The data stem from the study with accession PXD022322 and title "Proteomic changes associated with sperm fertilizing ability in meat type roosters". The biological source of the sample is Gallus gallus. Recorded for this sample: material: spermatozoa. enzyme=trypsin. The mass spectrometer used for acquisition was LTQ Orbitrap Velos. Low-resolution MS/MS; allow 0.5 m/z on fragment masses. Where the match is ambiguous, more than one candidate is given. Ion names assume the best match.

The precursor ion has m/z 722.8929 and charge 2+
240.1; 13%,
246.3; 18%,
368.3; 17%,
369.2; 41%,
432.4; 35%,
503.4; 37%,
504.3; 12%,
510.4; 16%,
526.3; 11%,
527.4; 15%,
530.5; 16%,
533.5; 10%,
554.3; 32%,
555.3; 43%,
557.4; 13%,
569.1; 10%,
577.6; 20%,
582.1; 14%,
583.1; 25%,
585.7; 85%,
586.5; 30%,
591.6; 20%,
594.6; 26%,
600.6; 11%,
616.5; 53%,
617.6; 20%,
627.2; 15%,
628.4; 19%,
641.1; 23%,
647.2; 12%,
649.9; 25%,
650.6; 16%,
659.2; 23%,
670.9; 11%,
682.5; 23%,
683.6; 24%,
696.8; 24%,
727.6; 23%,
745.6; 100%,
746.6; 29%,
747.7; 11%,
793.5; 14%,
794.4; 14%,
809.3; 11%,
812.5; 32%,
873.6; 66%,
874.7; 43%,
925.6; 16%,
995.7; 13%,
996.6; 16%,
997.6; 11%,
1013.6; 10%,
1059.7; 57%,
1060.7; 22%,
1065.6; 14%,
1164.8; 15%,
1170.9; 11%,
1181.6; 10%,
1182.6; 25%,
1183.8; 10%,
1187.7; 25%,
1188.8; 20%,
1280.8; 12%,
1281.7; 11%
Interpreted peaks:
y2 +VK: 246.3
y4 +SV: 432.4
y5 +A: 503.4
y6 +L: 616.5
y7 +E: 745.6
y8 +K: 873.6
y9 +W: 1059.7
y9++: 530.5
y10 +Q: 1187.7
y10++: 594.6
y11++ +E: 659.2
b8: 1013.6
y7-H2O: 727.6
b2-H2O: 240.1
b3-H2O: 368.3
b3-NH3: 369.2
b4-H2O: 554.3
b4-NH3: 555.3
b5-H2O: 682.5
b7-NH3: 925.6
b8-H2O: 995.7
b8-NH3: 996.6
b10-H2O: 1181.6
b10-NH3: 1182.6
b11-H2O: 1280.8
y5 M+1: 504.3
y6 M+1: 617.6
y7 M+1: 746.6
y8 M+1: 874.7
b8-NH3 M+1: 997.6
y9 M+1: 1060.7
b10-NH3 M+1: 1183.8
y10 M+1: 1188.8
Possible identities:
  QEQWKELASVVK: 99%
Formula: C65H105N17O20; Precursor error: -0.6 ppm; Source protein: Aspartate aminotransferase, mitochondrial (GOT2, P00508); Species: Gallus gallus; Order taken from the database: S9-V10, V11-K12